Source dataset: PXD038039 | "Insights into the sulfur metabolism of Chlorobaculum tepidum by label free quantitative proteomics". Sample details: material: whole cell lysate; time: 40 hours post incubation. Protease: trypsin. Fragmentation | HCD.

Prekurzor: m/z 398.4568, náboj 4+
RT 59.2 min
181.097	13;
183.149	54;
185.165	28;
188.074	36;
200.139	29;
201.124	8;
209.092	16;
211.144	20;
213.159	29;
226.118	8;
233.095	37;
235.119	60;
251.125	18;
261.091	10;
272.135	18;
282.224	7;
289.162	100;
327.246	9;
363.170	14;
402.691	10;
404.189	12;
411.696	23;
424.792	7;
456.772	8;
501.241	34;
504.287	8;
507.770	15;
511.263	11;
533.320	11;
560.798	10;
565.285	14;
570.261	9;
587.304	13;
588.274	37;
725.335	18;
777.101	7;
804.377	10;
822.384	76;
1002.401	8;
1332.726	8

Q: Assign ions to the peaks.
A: internal PI-CO at 183.149, internal IV-CO at 185.165, internal AK at 200.139, internal PI at 211.144, internal IV at 213.159, a(2) at 233.095, internal PH at 235.119, y(4)²⁺ at 251.125, b(2) at 261.091, y(2)-NH3 at 272.135, y(2) at 289.162, y(6)²⁺ at 363.170, y(7)-H2O²⁺ at 402.691, y(3) at 404.189, y(7)²⁺ at 411.696, y(4) at 501.241, y(9)²⁺ at 511.263, y(10)²⁺ at 560.798, y(5)-H2O at 570.261, y(5) at 588.274, y(6) at 725.335, y(7)-H2O at 804.377, y(7) at 822.384

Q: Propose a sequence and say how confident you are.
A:
1. MEPIVAKPHSPDNR (99%)

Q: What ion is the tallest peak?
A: The signal at m/z 289.162 is annotated y(2): the last 2 residues (NR), charge 1+.